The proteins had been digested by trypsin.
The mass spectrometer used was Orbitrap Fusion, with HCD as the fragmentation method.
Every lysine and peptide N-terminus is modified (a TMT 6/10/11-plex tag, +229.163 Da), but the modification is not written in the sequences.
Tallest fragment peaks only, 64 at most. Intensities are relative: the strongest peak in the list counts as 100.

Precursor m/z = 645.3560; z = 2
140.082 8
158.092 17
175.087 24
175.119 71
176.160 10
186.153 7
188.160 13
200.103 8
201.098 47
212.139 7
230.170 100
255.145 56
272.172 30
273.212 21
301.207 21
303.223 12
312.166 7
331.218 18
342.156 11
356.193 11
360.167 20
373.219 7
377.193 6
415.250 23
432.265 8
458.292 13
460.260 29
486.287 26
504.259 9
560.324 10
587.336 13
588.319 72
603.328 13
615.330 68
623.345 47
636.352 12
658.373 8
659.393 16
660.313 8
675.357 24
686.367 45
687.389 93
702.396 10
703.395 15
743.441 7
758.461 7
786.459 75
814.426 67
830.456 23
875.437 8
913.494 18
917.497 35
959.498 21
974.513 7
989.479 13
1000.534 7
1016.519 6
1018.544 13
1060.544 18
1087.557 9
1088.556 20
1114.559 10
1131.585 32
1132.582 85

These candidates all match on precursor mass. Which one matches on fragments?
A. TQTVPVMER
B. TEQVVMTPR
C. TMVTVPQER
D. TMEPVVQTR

Result: B, TEQVVMTPR.

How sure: very high, 99%
Peak annotations: 158.09 -> y1-NH3, 175.12 -> y1, 230.17 -> intact tag, 255.15 -> y2-NH3, 272.17 -> y2, 303.22 -> a1, 331.22 -> b1, 356.19 -> y3-NH3, 373.22 -> y3, 432.27 -> a2, 460.26 -> b2, 504.26 -> y4, 560.32 -> a3, 588.32 -> b3, 603.33 -> y5, 636.35 -> p-H2O^2, 659.39 -> a4, 687.39 -> b4, 702.40 -> y6, 758.46 -> a5, 786.46 -> b5, 830.46 -> y7, 917.50 -> b6, 959.50 -> y8, 1000.53 -> b7-H2O, 1018.54 -> b7